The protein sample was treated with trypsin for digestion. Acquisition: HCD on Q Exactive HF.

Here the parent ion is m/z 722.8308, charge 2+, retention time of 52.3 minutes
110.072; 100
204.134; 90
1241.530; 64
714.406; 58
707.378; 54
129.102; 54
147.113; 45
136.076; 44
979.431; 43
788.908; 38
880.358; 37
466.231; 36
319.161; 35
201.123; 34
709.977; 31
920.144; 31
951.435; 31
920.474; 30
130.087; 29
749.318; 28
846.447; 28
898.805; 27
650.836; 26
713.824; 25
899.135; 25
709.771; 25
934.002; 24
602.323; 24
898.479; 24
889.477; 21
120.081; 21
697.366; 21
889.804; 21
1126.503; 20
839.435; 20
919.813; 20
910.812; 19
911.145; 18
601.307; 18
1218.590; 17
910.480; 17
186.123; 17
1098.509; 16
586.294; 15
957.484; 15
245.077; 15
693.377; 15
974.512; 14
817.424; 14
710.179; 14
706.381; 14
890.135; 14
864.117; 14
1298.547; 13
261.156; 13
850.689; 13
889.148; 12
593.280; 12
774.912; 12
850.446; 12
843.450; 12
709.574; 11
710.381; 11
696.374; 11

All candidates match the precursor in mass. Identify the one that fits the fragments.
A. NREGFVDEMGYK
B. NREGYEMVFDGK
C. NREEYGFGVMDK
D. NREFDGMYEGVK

B = NREGYEMVFDGK.

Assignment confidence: 0.99
Assignments: 147.113 y1+ | 204.134 y2+ | 319.161 y3+ | 466.231 y4+ | 749.318 b6+ | 880.358 b7+ | 979.431 b8+ | 1126.503 b9+ | 1241.530 b10+ | 1298.547 b11+ | 129.102 y1-H2O+ | 130.087 y1-NH3+ | 186.123 y2-H2O+ | 951.435 a8+ | 1098.509 a9+ | 713.824 precursor-H2O++ | 120.081 imm F | 136.076 imm Y